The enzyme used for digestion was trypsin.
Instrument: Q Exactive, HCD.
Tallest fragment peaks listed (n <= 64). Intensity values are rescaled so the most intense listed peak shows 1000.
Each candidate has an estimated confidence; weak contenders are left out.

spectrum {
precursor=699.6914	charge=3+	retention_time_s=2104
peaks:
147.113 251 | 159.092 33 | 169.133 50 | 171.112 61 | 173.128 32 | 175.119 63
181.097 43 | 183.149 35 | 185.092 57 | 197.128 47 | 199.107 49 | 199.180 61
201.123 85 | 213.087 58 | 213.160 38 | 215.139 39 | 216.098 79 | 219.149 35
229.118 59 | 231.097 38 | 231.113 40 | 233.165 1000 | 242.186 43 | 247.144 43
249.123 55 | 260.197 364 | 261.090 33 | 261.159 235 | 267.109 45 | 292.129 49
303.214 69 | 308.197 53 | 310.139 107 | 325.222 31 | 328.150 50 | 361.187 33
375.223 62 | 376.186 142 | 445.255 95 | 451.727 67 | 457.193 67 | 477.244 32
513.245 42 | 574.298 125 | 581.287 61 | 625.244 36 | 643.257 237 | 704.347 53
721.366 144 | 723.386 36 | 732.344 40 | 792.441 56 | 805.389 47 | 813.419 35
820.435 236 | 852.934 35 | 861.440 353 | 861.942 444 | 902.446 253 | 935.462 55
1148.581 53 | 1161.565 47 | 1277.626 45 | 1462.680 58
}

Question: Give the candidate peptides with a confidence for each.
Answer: FLDPPLHEFVPTEEADIK
Confidence: 0.99
Other candidates: none

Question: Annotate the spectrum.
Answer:
y1	147.113
int. VP-CO	169.133
int. PT-CO	171.112
int. PT-H2O	181.097
int. DP-CO	185.092
int. VP	197.128
int. PT	199.107
int. LD-CO	201.123
int. DP	213.087
int. FV-CO	219.149
int. LD	229.118
int. TE	231.097
a2	233.165
y2-H2O	242.186
int. FV	247.144
y2	260.197
b2	261.159
int. HE	267.109
int. PPL	308.197
int. DPP	310.139
int. PTE	328.150
y3	375.223
b3	376.186
int. PPLH	445.255
y8++	451.727
int. PTEE	457.193
int. PLHE	477.244
int. HEFV	513.245
int. PPLHE	574.298
int. PTEEAD	643.257
y6	704.347
int. PPLHEF	721.366
int. PLHEFV	723.386
a7	792.441
y7	805.389
b7	820.435
y15++	861.440
y15++ iso1	861.942
y8	902.446
y10	1148.581
y11	1277.626